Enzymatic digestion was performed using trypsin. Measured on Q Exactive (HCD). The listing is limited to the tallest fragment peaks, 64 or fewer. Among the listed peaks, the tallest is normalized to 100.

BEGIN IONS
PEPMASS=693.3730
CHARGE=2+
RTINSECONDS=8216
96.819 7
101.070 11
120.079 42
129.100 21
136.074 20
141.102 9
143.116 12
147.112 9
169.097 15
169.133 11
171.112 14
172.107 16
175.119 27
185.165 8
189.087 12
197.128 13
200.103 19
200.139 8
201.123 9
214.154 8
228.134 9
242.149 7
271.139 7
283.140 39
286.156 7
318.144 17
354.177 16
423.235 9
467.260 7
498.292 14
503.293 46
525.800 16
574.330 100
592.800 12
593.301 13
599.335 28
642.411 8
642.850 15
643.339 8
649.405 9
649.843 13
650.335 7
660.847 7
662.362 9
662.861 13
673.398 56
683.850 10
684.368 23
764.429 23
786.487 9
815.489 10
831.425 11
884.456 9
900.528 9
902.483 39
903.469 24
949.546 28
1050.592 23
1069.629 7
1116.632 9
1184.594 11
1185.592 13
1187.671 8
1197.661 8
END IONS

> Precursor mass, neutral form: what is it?
The value is 1384.731 Da, the product of (m/z − 1.00728) and 2.

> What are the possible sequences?
TSFTGKDLLFTR
Probability: 99%

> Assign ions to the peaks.
120.08 F immonium | 175.12 y1 | 189.09 b2 | 318.14 b3-H2O | 423.24 y3 | 525.80 y9²⁺ | 599.34 y10²⁺ | 642.85 y11²⁺ | 649.41 y5 | 684.37 precursor-H2O²⁺ | 764.43 y6 | 949.55 y8 | 1050.59 y9 | 1197.66 y10

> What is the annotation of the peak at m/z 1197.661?
m/z 1197.661 is identified as y10, representing the last 10 residues (FTGKDLLFTR), charge 1+.

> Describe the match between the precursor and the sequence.
The calculated m/z is 693.3748, so the error is -2.6 ppm.